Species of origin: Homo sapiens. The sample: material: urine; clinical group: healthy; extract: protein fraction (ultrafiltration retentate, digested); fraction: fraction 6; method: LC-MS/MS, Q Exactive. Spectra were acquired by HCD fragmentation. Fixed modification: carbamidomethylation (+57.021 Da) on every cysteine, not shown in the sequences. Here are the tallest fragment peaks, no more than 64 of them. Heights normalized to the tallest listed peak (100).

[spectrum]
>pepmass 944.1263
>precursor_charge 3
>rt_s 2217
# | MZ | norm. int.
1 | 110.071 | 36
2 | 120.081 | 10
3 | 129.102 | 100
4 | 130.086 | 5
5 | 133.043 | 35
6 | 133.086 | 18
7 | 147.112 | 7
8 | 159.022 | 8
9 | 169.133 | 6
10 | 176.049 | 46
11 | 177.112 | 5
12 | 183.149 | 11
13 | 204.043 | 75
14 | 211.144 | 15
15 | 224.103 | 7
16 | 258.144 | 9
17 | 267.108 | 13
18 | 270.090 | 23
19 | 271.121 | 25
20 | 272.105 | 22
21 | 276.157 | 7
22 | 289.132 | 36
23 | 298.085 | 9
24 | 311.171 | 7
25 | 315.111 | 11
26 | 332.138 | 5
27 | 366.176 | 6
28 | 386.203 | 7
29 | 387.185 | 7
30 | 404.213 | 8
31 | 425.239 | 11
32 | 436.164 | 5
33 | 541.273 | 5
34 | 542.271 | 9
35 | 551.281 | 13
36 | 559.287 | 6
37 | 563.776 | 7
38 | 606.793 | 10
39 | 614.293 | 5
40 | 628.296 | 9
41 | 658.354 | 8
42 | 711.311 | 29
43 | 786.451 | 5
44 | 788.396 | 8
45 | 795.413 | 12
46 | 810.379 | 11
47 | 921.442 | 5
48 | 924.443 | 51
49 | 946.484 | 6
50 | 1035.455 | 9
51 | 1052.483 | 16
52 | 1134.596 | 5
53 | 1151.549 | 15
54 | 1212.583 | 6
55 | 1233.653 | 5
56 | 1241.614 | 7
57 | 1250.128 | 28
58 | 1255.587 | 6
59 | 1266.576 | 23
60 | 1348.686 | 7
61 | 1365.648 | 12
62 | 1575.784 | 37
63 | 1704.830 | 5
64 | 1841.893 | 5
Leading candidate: [+43.0058]-CKPVNTFVHEPLVDVQNVCFQEK
ID confidence: 99%
Modifications: carbamylation on the N-terminus; Formula: C124H192N34O38S2; Mass error: -0.3 ppm; Explained intensity: 71%; Bonds covered: 15 of 22; Protein match: Ribonuclease pancreatic (RNASE1, P07998); Position in protein: 68-90; Species: Homo sapiens; Observed mass: 2829.357 Da; Order not shown by the fragments: P3-V8, P11-L12, Q16-N17
Assigned peaks: 110.071: immonium H, 120.081: immonium F, 129.102: y1-H2O, 130.086: y1-NH3, 133.043: immonium C(cam), 147.112: y1, 176.049: a1, 183.149: internal-PL-CO, 204.043: b1, 211.144: internal-PL, 258.144: y2-H2O, 267.108: internal-HE, 276.157: y2, 311.171: internal-PVN, 315.111: b2-NH3, 332.138: b2, 366.176: internal-VHE, 386.203: y3-H2O, 387.185: y3-NH3, 404.213: y3, 425.239: internal-PLVD, 436.164: internal-CFQ, 551.281: y4, 559.287: internal-PVNTF, 563.776: b9^2, 628.296: b10^2, 658.354: internal-PVNTFV, 711.311: y5, 788.396: y13^2, 810.379: y6, 921.442: y15^2, 1035.455: y8-NH3, 1052.483: y8, 1151.549: y9, 1241.614: y21-NH3^2, 1250.128: y21^2, 1255.587: b10, 1266.576: y10, 1365.648: y11, 1575.784: y13, 1704.830: y14, 1841.893: y15